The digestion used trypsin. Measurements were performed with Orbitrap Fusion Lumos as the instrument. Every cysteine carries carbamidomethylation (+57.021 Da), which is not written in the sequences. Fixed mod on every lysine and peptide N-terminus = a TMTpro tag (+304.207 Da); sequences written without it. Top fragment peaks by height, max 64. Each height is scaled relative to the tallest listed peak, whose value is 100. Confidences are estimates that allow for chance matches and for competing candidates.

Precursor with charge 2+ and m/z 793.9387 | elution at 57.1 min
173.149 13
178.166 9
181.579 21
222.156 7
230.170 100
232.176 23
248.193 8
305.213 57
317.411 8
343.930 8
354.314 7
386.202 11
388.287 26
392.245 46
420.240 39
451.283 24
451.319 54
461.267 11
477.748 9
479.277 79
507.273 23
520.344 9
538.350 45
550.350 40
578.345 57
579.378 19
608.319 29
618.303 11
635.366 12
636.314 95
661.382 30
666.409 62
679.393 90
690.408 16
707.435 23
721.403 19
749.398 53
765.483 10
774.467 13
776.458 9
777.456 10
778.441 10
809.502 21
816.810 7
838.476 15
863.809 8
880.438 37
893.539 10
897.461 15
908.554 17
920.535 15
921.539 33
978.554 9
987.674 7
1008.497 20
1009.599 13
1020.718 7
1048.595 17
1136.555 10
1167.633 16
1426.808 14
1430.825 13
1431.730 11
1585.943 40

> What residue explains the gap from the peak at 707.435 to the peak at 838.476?
Difference 131.041, in line with methionine (M) (residue mass 131.040).

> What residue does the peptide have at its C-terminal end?
Lysine (K).

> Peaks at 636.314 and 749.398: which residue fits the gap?
A difference of 113.084 is observed; it matches leucine or isoleucine (L/I), residue mass 113.084.

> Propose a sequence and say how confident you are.
DSEIMQQK, 0.99

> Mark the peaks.
- 451.319: y1
- 579.378: y2
- 707.435: y3
- 838.476: y4
- 1167.633: y7
- 420.240: b1
- 507.273: b2
- 636.314: b3
- 749.398: b4
- 880.438: b5
- 1008.497: b6
- 1136.555: b7
- 690.408: y3-NH3
- 618.303: b3-H2O
- 392.245: a1
- 479.277: a2
- 608.319: a3
- 721.403: a4
- 305.213: intact tag